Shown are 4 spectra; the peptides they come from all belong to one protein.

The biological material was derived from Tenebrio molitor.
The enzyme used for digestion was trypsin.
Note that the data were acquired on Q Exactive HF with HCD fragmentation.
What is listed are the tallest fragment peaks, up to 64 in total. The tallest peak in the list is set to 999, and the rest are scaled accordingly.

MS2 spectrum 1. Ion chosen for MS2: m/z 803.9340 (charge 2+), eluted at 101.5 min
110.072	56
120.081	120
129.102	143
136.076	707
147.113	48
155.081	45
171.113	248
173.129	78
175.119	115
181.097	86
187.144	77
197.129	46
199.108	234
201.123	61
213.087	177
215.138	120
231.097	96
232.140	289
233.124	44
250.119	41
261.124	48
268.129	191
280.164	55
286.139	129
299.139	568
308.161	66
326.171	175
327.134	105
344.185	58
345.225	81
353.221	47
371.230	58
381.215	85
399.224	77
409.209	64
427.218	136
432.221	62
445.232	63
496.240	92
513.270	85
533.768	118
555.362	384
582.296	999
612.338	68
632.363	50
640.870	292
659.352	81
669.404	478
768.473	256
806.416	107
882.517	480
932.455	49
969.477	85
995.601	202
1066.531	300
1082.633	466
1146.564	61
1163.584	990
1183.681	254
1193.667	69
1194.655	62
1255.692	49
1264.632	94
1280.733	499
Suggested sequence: YYPTSLNVNPLLGR
Posterior probability: 0.99
Alternative assignments: none close
Annotation:
m/z 175.119: y1
m/z 232.140: y2
m/z 345.225: y3
m/z 555.362: y5
m/z 669.404: y6
m/z 768.473: y7
m/z 882.517: y8
m/z 995.601: y9
m/z 1082.633: y10
m/z 1183.681: y11
m/z 1280.733: y12
m/z 640.870: y12^2
m/z 327.134: b2
m/z 299.139: a2
m/z 171.113: int LG
m/z 173.129: int SL-CO
m/z 181.097: int PT-H2O
m/z 199.108: int PT
m/z 201.123: int SL
m/z 261.124: int YP
m/z 268.129: int PTS-H2O
m/z 286.139: int PTS
m/z 399.224: int PTSL
m/z 513.270: int PTSLN
m/z 612.338: int PTSLNV
m/z 136.076: Imm-Y

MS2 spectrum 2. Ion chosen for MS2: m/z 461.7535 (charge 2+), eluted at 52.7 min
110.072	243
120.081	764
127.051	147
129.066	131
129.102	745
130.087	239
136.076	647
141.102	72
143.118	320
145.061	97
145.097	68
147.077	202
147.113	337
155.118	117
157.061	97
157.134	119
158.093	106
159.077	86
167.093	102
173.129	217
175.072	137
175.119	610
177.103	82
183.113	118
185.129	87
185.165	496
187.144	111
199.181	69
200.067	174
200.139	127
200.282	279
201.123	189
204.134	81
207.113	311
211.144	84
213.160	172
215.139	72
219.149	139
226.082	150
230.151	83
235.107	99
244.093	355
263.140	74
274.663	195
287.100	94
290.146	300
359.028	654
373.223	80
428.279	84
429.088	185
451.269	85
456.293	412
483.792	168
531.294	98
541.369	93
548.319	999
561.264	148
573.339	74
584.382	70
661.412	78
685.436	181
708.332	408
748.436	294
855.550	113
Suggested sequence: SSSLPLYR
Posterior probability: 0.98
Alternative assignments: none close
Annotation:
m/z 175.119: y1
m/z 451.269: y3
m/z 548.319: y4
m/z 274.663: y4^2
m/z 748.436: y6
m/z 175.072: b2
m/z 158.093: y1-NH3
m/z 531.294: y4-NH3
m/z 157.061: b2-H2O
m/z 244.093: b3-H2O
m/z 147.077: a2
m/z 136.076: Imm-Y

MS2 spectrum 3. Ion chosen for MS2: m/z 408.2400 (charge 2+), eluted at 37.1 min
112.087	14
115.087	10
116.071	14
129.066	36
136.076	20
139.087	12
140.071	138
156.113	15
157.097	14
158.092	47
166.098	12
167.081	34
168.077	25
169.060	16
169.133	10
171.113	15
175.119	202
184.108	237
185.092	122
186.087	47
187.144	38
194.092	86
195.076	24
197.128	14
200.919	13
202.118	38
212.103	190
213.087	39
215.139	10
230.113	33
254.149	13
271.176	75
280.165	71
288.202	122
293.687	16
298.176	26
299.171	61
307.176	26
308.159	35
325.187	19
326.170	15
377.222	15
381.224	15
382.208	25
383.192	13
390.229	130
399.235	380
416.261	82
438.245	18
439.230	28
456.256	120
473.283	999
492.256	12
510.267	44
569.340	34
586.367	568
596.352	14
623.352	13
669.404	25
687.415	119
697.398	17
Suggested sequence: QTIGQLR
Posterior probability: 0.99
Alternative assignments: none close
Annotation:
m/z 175.119: y1
m/z 288.202: y2
m/z 416.261: y3
m/z 473.283: y4
m/z 586.367: y5
m/z 293.687: y5^2
m/z 687.415: y6
m/z 230.113: b2
m/z 158.092: y1-NH3
m/z 271.176: y2-NH3
m/z 456.256: y4-NH3
m/z 569.340: y5-NH3
m/z 669.404: y6-H2O
m/z 212.103: b2-H2O
m/z 213.087: b2-NH3
m/z 325.187: b3-H2O
m/z 326.170: b3-NH3
m/z 382.208: b4-H2O
m/z 383.192: b4-NH3
m/z 510.267: b5-H2O
m/z 623.352: b6-H2O
m/z 202.118: a2
m/z 399.235: precursor-H2O^2
m/z 171.113: int IG
m/z 186.087: int GQ
m/z 187.144: int TI-CO
m/z 197.128: int TI-H2O
m/z 215.139: int TI
m/z 299.171: int IGQ
m/z 112.087: Imm-R-NH3

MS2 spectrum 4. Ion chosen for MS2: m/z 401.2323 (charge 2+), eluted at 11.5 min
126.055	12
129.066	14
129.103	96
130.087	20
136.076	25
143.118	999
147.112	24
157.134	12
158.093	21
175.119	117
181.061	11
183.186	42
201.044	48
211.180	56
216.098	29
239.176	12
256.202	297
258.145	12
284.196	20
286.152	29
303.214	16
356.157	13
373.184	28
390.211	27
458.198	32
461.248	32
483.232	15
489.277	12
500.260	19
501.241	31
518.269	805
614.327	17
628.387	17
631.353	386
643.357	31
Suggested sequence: [Carbamidomethyl]-ILGASQR
Posterior probability: 0.85
Alternative assignments: something unlisted (0.15)
Annotation:
m/z 175.119: y1
m/z 390.211: y3
m/z 461.248: y4
m/z 518.269: y5
m/z 631.353: y6
m/z 284.196: b2
m/z 158.093: y1-NH3
m/z 286.152: y2-NH3
m/z 373.184: y3-NH3
m/z 500.260: y5-H2O
m/z 501.241: y5-NH3
m/z 614.327: y6-NH3
m/z 143.118: a1
m/z 256.202: a2
m/z 129.066: int GA
m/z 216.098: int SQ

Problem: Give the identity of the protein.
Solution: 56 kDa early-staged encapsulation-inducing protein (enp-2, Q9Y1W6).

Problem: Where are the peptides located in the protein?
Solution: YYPTSLNVNPLLGR (300-313), ILGASQR (314-320), QTIGQLR (491-497), SSSLPLYR (542-549).

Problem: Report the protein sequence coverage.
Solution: covered=36; length=579 residues; coverage=6%